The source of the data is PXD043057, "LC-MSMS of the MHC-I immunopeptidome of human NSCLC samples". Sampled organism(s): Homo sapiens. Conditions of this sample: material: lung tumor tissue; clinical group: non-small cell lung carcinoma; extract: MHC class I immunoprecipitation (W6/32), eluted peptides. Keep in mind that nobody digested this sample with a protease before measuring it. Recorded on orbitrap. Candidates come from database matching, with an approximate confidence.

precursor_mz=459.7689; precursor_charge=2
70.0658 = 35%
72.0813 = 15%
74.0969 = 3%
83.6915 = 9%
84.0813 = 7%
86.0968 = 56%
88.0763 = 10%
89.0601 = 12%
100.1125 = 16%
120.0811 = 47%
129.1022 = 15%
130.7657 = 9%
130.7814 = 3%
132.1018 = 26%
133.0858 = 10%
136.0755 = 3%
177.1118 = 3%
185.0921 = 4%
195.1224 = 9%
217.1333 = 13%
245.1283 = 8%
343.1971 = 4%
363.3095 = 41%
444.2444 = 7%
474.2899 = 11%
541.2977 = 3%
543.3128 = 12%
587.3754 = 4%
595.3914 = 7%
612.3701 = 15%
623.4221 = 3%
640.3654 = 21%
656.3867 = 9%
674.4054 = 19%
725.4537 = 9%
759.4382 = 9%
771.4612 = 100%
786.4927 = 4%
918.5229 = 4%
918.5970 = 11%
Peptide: FPSIKDVL (0.99)
Precursor mass error: +1.1 ppm
Share of listed intensity explained: 63%
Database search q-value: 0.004
Protein match: Golgin subfamily A member 3 (GOLGA3, Q08378)
Protein positions: 358-365
Measured neutral mass: 917.523 Da
Order not fixed by the main ion series: K5-V7
Identified fragments: 70.07 is immonium P; 72.08 is immonium V; 84.08 is immonium K-NH3; 86.10 is immonium L/I; 120.08 is immonium F; 132.10 is y1; 185.09 is PS internal; 217.13 is a2; 245.13 is b2; 343.20 is KDV internal; 444.24 is SIKD internal; 474.29 is y4; 541.30 is PSIKD internal; 587.38 is y5; 640.37 is PSIKDV internal; 674.41 is y6; 771.46 is y7; 918.52 is precursor